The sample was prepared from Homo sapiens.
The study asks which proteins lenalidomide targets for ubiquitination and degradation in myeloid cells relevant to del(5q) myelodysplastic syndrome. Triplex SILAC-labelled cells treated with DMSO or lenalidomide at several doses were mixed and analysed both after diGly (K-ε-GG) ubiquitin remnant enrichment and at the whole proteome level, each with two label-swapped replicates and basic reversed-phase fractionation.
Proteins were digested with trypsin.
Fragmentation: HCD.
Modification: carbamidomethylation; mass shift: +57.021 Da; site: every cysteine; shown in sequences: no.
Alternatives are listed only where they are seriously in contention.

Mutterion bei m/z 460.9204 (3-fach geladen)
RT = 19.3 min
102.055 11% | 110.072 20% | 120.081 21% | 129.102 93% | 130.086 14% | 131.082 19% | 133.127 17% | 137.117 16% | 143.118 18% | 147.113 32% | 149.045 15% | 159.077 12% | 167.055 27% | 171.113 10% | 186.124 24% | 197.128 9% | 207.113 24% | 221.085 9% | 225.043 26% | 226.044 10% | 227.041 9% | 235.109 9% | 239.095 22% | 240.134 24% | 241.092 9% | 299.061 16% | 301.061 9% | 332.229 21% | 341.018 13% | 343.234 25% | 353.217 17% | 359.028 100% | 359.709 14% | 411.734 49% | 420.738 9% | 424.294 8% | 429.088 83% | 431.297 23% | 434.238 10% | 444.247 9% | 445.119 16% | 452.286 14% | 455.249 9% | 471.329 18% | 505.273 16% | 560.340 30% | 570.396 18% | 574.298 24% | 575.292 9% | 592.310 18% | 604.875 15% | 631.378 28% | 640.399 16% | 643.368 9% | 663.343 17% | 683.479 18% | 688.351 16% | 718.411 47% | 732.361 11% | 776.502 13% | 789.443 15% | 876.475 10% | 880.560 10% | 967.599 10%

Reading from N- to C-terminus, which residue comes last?
Lysine (K).

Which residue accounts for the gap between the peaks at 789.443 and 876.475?
The gap comes to 87.032. The residue that fits is serine (S), residue mass 87.032.

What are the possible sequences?
KASFASASAEVGKK
How sure: 99%
Competing matches: none

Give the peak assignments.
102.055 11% [immonium E] | 110.072 20% [?] | 120.081 21% [immonium F] | 129.102 93% [y1-H2O] | 130.086 14% [y1-NH3] | 131.082 19% [?] | 133.127 17% [?] | 137.117 16% [?] | 143.118 18% [?] | 147.113 32% [y1] | 149.045 15% [?] | 159.077 12% [?] | 167.055 27% [?] | 171.113 10% [?] | 186.124 24% [?] | 197.128 9% [?] | 207.113 24% [?] | 221.085 9% [?] | 225.043 26% [?] | 226.044 10% [?] | 227.041 9% [?] | 235.109 9% [?] | 239.095 22% [?] | 240.134 24% [?] | 241.092 9% [?] | 299.061 16% [?] | 301.061 9% [?] | 332.229 21% [y3] | 341.018 13% [?] | 343.234 25% [?] | 353.217 17% [?] | 359.028 100% [?] | 359.709 14% [y7++] | 411.734 49% [?] | 420.738 9% [?] | 424.294 8% [?] | 429.088 83% [?] | 431.297 23% [y4] | 434.238 10% [b4] | 444.247 9% [?] | 445.119 16% [?] | 452.286 14% [?] | 455.249 9% [prec-NH3+++] | 471.329 18% [?] | 505.273 16% [b5] | 560.340 30% [y5] | 570.396 18% [?] | 574.298 24% [b6-H2O] | 575.292 9% [?] | 592.310 18% [b6] | 604.875 15% [?] | 631.378 28% [y6] | 640.399 16% [?] | 643.368 9% [?] | 663.343 17% [b7] | 683.479 18% [?] | 688.351 16% [?] | 718.411 47% [y7] | 732.361 11% [b8-H2O] | 776.502 13% [?] | 789.443 15% [y8] | 876.475 10% [y9] | 880.560 10% [?] | 967.599 10% [?]

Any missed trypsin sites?
Missed cleavage count: 2; located after K1 and K13.

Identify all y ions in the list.
y1, y3, y4, y5, y6, y7, y8 and y9.